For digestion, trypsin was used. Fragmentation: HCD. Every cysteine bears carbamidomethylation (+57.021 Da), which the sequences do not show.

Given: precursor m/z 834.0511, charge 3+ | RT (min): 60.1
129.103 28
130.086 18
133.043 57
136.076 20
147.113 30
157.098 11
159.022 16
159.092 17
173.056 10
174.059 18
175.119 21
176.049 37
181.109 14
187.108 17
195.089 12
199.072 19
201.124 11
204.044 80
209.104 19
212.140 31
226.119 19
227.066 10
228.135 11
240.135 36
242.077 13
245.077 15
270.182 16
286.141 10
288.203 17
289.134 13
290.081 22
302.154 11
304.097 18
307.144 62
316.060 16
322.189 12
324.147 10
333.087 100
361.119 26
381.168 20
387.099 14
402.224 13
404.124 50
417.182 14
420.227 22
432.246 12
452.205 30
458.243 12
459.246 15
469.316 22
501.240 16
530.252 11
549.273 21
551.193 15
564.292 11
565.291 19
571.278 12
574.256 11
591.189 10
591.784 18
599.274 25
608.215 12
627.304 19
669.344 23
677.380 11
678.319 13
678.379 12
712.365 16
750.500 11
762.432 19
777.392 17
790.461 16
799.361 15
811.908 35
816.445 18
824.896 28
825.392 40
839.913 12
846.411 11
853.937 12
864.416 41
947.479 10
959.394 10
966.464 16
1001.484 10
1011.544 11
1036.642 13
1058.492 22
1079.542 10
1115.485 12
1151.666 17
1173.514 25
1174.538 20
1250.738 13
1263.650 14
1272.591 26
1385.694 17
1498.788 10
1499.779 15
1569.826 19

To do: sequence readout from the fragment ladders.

Precursor: m/z 834.0511; charge: 3+; neutral mass: 2499.131 Da.

y ladder, starting at 19.018 for water plus a proton, read from the C-terminus:
y1 147.113: +128.095 = K
y2 307.144: +160.031 = C(+57.02)
y3 420.227: +113.083 = L/I
y4 549.273: +129.046 = E
y5 678.319: +129.046 = E
y6 777.392: +99.073 = V
y7 864.416: +87.024 = S
y8 1001.484: +137.068 = H
y9 1058.492: +57.008 = G
y10 1173.514: +115.022 = D
y11 1272.591: +99.077 = V
y12 1385.694: +113.103 = L/I
Gap between the last y ion and the whole peptide (MH+): 1114.44 = an unassigned stretch

b ions read from the N-terminal end; the starting point is a proton (1.007):
b1 204.044: +203.037 = C(+57.02) with the terminal +43.01
b2 333.087: +129.043 = E
b3 404.124: +71.037 = A
b4 551.193: +147.069 = F
b5 608.215: +57.022 = G
b? 1115.485: +507.270 = an unassigned stretch

What the steps support is (+43.01)-CEAFG<507.270>LVDGHSVEELCK; they leave the rest open. L = Leu or Ile.

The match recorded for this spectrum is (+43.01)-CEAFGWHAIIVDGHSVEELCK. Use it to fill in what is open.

The gap of 507.270 is WHAI, calculated 507.259.
The peptide's calculated mass is 2499.131 Da.

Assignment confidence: 0.99
Fragment ions: b2 333.087; b1 204.044; y2 307.144; imm(C(cam)) 133.043; b3 404.124; y7 864.416; a1 176.049; y1 147.113; int. GWHA 452.205; y1-H2O 129.103; y11 1272.591; y10 1173.514; y9 1058.492; y3 420.227; y4 549.273; int. GWH 381.168; y1-NH3 130.086; imm(W) 159.092; y12 1385.694; y6 777.392; y17-H2O 2+ 966.464; y8 2+ 501.240; b4 551.193; y5 678.319; y2-H2O 289.134; int. HAI 322.189; b9 1115.485; y15 2+ 853.937; b5 608.215; y7-H2O 846.411; y8 1001.484